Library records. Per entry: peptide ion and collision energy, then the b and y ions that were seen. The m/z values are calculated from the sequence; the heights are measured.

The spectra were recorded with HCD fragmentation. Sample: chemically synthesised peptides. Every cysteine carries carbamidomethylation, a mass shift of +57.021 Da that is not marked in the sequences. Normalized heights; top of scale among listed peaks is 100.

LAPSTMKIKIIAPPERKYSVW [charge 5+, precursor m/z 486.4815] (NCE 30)
185.128 [75] (b2)
205.097 [93] (y1)
304.166 [9] (y2)
361.891 [2] (b10 3+)
387.873 [4] (y9 3+)
419.732 [4] (y6 2+)
470.261 [16] (b5)
485.791 [11] (b9 2+)
529.640 [7] (y13 3+)
532.780 [13] (y8 2+)
542.333 [40] (b10 2+)
567.335 [4] (y14 3+)
581.306 [100] (y9 2+)
610.033 [7] (y15 3+)
616.825 [44] (y10 2+)
653.713 [11] (y16 3+)
673.367 [27] (y11 2+)
687.396 [29] (y17 3+)
716.406 [84] (y18 3+)
729.909 [27] (y12 2+)
748.757 [9] (y19 3+)
793.956 [15] (y13 2+)
850.498 [5] (y14 2+)
914.546 [4] (y15 2+)
970.575 [2] (b9)
1064.552 [9] (y8)
1083.659 [7] (b10)
1161.605 [13] (y9)
1232.642 [4] (y10)

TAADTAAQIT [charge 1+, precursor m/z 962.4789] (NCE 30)
120.066 [11] (y1)
173.092 [41] (b2)
244.129 [29] (b3)
359.156 [100] (b4)
361.208 [12] (y3)
460.204 [43] (b5)
531.241 [88] (b6)
602.278 [86] (b7)
730.337 [79] (b8)
843.421 [27] (b9)

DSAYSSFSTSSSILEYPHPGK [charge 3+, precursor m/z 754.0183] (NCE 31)
147.113 [38] (y1)
203.066 [39] (b2)
274.103 [38] (b3)
301.187 [100] (y3)
438.246 [12] (y4)
535.299 [71] (y5)
698.362 [67] (y6)
751.878 [12] (y14 2+)
825.412 [11] (y15 2+)
827.405 [67] (y7)
868.928 [12] (y16 2+)
912.444 [40] (y17 2+)
940.489 [69] (y8)
993.976 [11] (y18 2+)
1053.573 [25] (y9)
1140.605 [33] (y10)
1227.637 [29] (y11)
1314.669 [33] (y12)
1415.717 [10] (y13)
1502.749 [10] (y14)

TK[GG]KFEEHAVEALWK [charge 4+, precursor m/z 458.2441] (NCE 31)
147.113 [57] (y1)
223.642 [7] (y3 2+)
333.192 [100] (y2)
338.838 [8] (b7 3+)
344.193 [9] (b2)
361.526 [3] (y9 3+)
362.517 [4] (b8 3+)
373.216 [4] (y6 2+)
438.554 [5] (b10 3+)
446.276 [33] (y3)
477.264 [15] (y8 2+)
507.754 [43] (b7 2+)
517.313 [54] (y4)
541.785 [10] (y9 2+)
543.272 [42] (b8 2+)
576.974 [4] (y13 3+)
592.807 [19] (b9 2+)
606.306 [15] (y10 2+)
646.356 [86] (y5)
657.328 [21] (b10 2+)
679.841 [35] (y11 2+)
692.846 [23] (b11 2+)
743.888 [56] (y12 2+)
745.424 [32] (y6)
749.388 [3] (b12 2+)
816.461 [25] (y7)
953.520 [6] (y8)

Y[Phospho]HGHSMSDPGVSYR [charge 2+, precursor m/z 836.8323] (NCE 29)
175.119 [3] (y1)
381.096 [31] (b2)
425.214 [4] (y3)
438.117 [9] (b3)
575.176 [10] (b4)
678.357 [100] (y6)
715.318 [5] (y13 2+)
793.249 [3] (b6)
880.416 [5] (y8)
995.308 [36] (b8)
1011.456 [6] (y9)
1098.488 [12] (y10)
1235.547 [5] (y11)
1292.569 [13] (y12)

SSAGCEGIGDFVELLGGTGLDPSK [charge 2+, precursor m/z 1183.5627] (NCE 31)
147.113 [6] (y1)
175.071 [2] (b2)
234.145 [11] (y2)
246.108 [3] (b3)
303.130 [7] (b4)
331.198 [100] (y3)
446.225 [27] (y4)
463.161 [5] (b5)
559.309 [4] (y5)
592.203 [7] (b6)
616.330 [26] (y6)
649.225 [12] (b7)
762.309 [14] (b8)
774.399 [31] (y8)
819.330 [3] (b9)
831.421 [97] (y9)
934.357 [6] (b10)
944.505 [41] (y10)
1057.589 [27] (y11)
1081.426 [3] (b11)
1180.494 [3] (b12)
1186.631 [35] (y12)
1285.700 [18] (y13)
1309.536 [3] (b13)
1422.621 [2] (b14)
1432.768 [15] (y14)
1547.795 [9] (y15)
1604.817 [50] (y16)
1717.901 [6] (y17)
1774.922 [10] (y18)
1903.965 [4] (y19)

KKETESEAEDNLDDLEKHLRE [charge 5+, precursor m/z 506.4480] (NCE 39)
129.102 [100] (b2 2+)
148.060 [35] (y1)
228.138 [3] (y5 3+)
257.197 [3] (b2)
277.656 [5] (y4 2+)
304.162 [13] (y2)
341.703 [8] (y5 2+)
386.240 [2] (b3)
406.225 [7] (y6 2+)
416.706 [4] (b7 2+)
417.246 [21] (y3)
452.225 [8] (b8 2+)
462.767 [15] (y7 2+)
516.746 [3] (b9 2+)
520.280 [21] (y8 2+)
554.305 [48] (y4)
574.259 [9] (b10 2+)
577.794 [29] (y9 2+)
616.330 [4] (b5)
631.281 [2] (b11 2+)
634.336 [4] (y10 2+)
682.399 [24] (y5)
691.357 [3] (y11 2+)
703.362 [5] (b6)
811.442 [14] (y6)
832.405 [5] (b7)
903.442 [4] (b8)
924.526 [2] (y7)
1039.553 [3] (y8)
1147.511 [2] (b10)

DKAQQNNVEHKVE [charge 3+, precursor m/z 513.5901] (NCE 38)
148.060 [82] (y1)
222.116 [5] (b4 2+)
244.129 [61] (b2)
247.129 [33] (y2)
256.645 [23] (y4 2+)
286.145 [6] (b5 2+)
315.166 [40] (b3)
321.166 [6] (y5 2+)
343.167 [11] (b6 2+)
370.701 [13] (y6 2+)
375.224 [100] (y3)
400.188 [21] (b7 2+)
427.722 [7] (y7 2+)
443.225 [38] (b4)
449.723 [6] (b8 2+)
484.743 [4] (y8 2+)
512.283 [95] (y4)
548.773 [9] (y9 2+)
571.283 [23] (b5)
582.773 [4] (b10 2+)
612.802 [5] (y10 2+)
641.325 [57] (y5)
646.821 [11] (b11 2+)
648.321 [22] (y11 2+)
685.326 [25] (b6)
740.394 [21] (y6)
799.369 [35] (b7)
854.437 [11] (y7)
898.438 [3] (b8)
968.480 [12] (y8)
1027.480 [2] (b9)
1096.538 [6] (y9)
1164.539 [2] (b10)

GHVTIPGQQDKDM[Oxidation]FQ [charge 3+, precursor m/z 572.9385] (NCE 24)
147.076 [82] (y1)
195.088 [20] (b2)
294.145 [42] (y2)
303.174 [9] (b6 2+)
331.685 [5] (b7 2+)
395.204 [21] (b4)
395.714 [20] (b8 2+)
441.180 [2] (y3)
459.743 [9] (b9 2+)
464.197 [11] (y7 2+)
508.288 [100] (b5)
517.257 [1] (b10 2+)
528.227 [4] (y8 2+)
556.207 [2] (y4)
605.264 [41] (y10 2+)
638.818 [16] (b12 2+)
662.362 [20] (b7)
684.302 [9] (y5)
712.330 [78] (y12 2+)
761.864 [2] (y13 2+)
785.870 [55] (b14 2+)
790.421 [15] (b8)
799.329 [36] (y6)
918.479 [2] (b9)
927.388 [27] (y7)
1033.506 [2] (b10)
1112.468 [4] (y9)
1209.521 [1] (y10)

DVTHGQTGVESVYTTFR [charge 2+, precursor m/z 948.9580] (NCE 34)
175.119 [56] (y1)
215.103 [31] (b2)
316.150 [13] (b3)
322.187 [21] (y2)
423.235 [13] (y3)
453.209 [53] (b4)
510.231 [54] (b5)
524.283 [28] (y4)
638.289 [56] (b6)
687.346 [39] (y5)
739.337 [16] (b7)
786.414 [12] (y6)
791.386 [100] (y14 2+)
796.358 [13] (b8)
841.910 [35] (y15 2+)
873.446 [47] (y7)
895.427 [18] (b9)
1002.489 [53] (y8)
1101.557 [15] (y9)
1111.501 [6] (b11)
1158.579 [63] (y10)
1259.627 [62] (y11)
1387.685 [25] (y12)
1444.707 [74] (y13)